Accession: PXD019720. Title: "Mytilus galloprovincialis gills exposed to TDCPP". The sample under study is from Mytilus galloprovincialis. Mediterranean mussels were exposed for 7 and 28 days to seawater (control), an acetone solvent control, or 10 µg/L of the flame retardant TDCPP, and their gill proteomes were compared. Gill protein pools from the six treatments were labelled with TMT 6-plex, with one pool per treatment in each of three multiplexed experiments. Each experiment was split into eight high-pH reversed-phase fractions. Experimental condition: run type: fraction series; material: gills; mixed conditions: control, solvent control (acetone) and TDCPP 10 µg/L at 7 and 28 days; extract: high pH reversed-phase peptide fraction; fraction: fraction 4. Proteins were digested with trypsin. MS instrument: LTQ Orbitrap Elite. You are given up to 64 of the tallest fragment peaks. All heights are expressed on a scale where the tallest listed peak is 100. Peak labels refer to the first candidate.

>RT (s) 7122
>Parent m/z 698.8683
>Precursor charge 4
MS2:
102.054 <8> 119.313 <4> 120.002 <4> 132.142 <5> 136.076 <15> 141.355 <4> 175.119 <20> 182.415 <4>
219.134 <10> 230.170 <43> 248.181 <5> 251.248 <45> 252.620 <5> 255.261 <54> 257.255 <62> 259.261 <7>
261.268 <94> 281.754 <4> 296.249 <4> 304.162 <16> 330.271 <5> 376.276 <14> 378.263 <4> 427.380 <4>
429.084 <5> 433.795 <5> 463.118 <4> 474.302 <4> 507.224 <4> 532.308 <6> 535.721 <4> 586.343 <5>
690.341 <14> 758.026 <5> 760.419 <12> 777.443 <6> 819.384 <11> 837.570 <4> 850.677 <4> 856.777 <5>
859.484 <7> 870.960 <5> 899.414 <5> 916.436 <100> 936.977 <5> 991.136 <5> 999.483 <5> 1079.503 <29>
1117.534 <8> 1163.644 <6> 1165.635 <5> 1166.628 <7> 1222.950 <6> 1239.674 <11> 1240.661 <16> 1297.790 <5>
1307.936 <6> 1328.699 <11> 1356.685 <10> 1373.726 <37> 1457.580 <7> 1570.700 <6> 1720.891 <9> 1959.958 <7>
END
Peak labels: 175.119: y1 +R, 304.162: y2 +E, 690.341: y6, 819.384: y7 +E, 916.436: y8 +P, 1079.503: y9 +Y, 777.443: b4, 1356.685: b9, 899.414: y8-NH3, 532.308: b2-NH3, 760.419: b4-NH3, 859.484: b5-NH3, 1328.699: a9, 102.054: imm(E), 136.076: imm(Y), 230.170: cleaved tag
Proposed peptide: [TMT6plex]-YRLDVTSEYK[TMT6plex]YPEGSLEER
Certainty: highly likely, 90%
Modifications: a TMT 6/10/11-plex tag on the N-terminus and a TMT 6/10/11-plex tag on K10; Error: +0.2 ppm; Bonds covered: 8 of 18; Species: Mytilus galloprovincialis; Residues whose order the peaks leave open: Y1-D4, V5-Y9, G14-E17